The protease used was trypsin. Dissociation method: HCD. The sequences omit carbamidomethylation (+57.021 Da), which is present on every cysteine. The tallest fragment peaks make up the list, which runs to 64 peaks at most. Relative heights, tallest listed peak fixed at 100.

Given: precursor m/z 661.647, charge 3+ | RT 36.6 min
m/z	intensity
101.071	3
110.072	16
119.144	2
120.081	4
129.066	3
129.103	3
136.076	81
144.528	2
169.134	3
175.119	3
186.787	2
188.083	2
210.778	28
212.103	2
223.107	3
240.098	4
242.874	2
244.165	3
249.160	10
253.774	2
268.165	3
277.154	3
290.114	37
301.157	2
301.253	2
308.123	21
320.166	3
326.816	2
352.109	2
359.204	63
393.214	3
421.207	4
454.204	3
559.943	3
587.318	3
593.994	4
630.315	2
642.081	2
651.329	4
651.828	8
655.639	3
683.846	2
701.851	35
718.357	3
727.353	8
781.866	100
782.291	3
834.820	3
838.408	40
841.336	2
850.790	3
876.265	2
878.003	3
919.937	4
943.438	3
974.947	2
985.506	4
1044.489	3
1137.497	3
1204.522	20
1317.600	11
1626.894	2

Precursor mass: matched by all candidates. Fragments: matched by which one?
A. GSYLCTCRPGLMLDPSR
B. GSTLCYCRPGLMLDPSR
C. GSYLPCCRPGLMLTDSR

The answer is A. Ion types: b and y; matched: 12 for A, 7 for B and 6 for C.

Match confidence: 0.99
Ions assigned:
m/z 136.08: imm. Y
m/z 175.12: y1
m/z 249.16: int. YL-CO
m/z 268.17: int. PGL
m/z 277.15: int. YL
m/z 290.11: b3-H2O
m/z 308.12: b3
m/z 359.20: y3
m/z 393.21: a4
m/z 421.21: b4
m/z 587.32: y5
m/z 651.33: y11++
m/z 655.64: prec-H2O+++
m/z 701.85: y12++
m/z 718.36: y6
m/z 781.87: y13++
m/z 838.41: y14++
m/z 919.94: y15++
m/z 985.51: y9